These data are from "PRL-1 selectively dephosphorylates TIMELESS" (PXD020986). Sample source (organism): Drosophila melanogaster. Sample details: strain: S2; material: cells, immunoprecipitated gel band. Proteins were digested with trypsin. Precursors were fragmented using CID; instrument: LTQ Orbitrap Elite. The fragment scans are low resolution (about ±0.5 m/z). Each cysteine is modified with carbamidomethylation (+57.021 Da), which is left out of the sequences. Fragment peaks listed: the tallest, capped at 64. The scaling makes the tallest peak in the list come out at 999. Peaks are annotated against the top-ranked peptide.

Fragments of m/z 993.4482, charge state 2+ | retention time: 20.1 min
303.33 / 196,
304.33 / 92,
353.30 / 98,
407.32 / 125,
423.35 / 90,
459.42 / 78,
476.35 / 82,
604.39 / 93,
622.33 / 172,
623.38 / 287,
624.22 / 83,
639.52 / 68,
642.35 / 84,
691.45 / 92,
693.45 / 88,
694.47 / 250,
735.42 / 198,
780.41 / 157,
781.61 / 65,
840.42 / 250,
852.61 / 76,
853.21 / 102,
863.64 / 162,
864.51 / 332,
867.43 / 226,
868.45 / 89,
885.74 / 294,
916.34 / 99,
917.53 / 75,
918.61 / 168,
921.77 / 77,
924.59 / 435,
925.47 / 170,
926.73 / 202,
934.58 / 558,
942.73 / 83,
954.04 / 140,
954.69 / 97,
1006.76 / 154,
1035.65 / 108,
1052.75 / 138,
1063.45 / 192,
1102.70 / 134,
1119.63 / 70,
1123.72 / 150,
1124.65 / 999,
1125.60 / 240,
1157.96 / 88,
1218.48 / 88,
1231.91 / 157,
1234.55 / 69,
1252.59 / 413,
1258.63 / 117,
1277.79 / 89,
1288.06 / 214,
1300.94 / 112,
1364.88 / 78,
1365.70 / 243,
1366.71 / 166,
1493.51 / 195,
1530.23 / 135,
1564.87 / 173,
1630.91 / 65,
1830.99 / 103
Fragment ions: 303.33 is y2 +QR, 693.45 is y6, 780.41 is y7 +S, 867.43 is y8 +S, 924.59 is y9 +G, 1123.72 is y11 +AQ, 1364.88 is y13 +LQ, 423.35 is b4, 622.33 is b6 +AQ, 735.42 is b7 +L, 863.64 is b8 +Q, 934.58 is b9 +A, 1119.63 is b11 +QG, 1234.55 is y12-NH3, 476.35 is b5-H2O, 604.39 is b6-H2O, 868.45 is y8 13C, 925.47 is y9 13C
Proposed peptides: {"[-17.0265]-QHSSAQLQAQGSSSSTDQR": "confident, 99%"}
Elemental formula: C77H124N28O34; Theoretical neutral mass: 1984.8835 Da; Error: -0.8 ppm; Bond coverage: 10 of 18; From protein: LP18708p (nocte, Q9W2U7); Residues: 597-615; Taxon: Drosophila melanogaster; Observed mass: 1984.882 Da